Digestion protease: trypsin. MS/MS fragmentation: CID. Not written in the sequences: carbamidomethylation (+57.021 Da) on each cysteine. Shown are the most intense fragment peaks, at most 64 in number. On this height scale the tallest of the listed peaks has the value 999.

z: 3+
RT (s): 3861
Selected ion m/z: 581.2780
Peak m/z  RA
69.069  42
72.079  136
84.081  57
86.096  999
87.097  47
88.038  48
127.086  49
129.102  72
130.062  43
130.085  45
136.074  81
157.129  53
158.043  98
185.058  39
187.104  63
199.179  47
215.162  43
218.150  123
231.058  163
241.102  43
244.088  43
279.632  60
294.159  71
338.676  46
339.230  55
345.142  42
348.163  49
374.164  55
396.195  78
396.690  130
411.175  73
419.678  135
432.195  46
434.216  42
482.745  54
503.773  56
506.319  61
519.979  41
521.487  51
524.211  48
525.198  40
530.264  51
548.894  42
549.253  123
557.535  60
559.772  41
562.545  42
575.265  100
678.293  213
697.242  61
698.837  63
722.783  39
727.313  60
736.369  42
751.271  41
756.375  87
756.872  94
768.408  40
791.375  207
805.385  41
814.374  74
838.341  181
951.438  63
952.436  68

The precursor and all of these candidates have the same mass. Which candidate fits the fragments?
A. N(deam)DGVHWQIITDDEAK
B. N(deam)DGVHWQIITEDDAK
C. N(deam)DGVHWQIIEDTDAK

The answer is C. Match counts for b and y ions: 10 for A, 10 for B and 12 for C.

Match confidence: 95%
Peak labels:
imm V: 72.079
imm K-NH3: 84.081
imm L/I: 86.096
imm L/I isotope: 87.097
a1+: 88.038
y1-H2O+: 129.102
y1-NH3+: 130.085
y2+: 218.150
b2+: 231.058
y7++: 396.195
b7++: 419.678
y4+: 434.216
b5+: 524.211
y5+: 549.253
precursor-H2O+++: 575.265
y6+: 678.293
y13++: 756.375
y13++ isotope: 756.872
y7+: 791.375
y14-NH3++: 805.385
b7+: 838.341
b8+: 951.438
b8+ isotope: 952.436